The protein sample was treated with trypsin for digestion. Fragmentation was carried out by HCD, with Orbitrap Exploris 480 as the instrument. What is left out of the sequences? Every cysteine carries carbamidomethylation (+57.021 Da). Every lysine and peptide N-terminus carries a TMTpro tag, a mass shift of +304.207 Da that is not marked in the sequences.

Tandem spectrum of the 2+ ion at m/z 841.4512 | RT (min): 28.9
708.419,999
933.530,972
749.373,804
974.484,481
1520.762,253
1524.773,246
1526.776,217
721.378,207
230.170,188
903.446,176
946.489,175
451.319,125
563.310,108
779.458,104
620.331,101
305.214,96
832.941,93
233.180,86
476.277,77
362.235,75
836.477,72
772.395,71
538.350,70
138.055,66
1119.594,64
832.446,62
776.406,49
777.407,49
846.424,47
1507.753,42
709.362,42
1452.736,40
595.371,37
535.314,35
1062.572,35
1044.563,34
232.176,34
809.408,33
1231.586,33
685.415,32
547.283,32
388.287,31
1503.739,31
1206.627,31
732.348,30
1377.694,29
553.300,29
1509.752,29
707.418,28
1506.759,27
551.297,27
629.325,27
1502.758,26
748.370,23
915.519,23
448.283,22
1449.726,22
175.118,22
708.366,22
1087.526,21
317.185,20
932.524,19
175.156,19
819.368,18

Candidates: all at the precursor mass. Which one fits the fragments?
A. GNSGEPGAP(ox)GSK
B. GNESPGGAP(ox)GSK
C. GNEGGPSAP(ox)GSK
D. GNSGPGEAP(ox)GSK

The peptide is GNSGEPGAP(ox)GSK (A). Matching b and y ions: 20 for A, 14 for B, 12 for C and 16 for D.

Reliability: 90%
Assigned peaks: whole tag = 305.214; b1 = 362.235; a2 = 448.283; y1 = 451.319; b2 = 476.277; a3 = 535.314; y2 = 538.350; y9-H2O^2 = 551.297; b3 = 563.310; y3 = 595.371; b4 = 620.331; y4 = 708.419; a5 = 721.378; b5-NH3 = 732.348; b5 = 749.373; y5 = 779.458; p-H2O^2 = 832.446; p-NH3^2 = 832.941; y6 = 836.477; b6 = 846.424; b7 = 903.446; y7-H2O = 915.519; y7 = 933.530; a8 = 946.489; b8 = 974.484; y8-H2O = 1044.563; y8 = 1062.572; b9 = 1087.526; y9 = 1119.594; y10 = 1206.627; b11 = 1231.586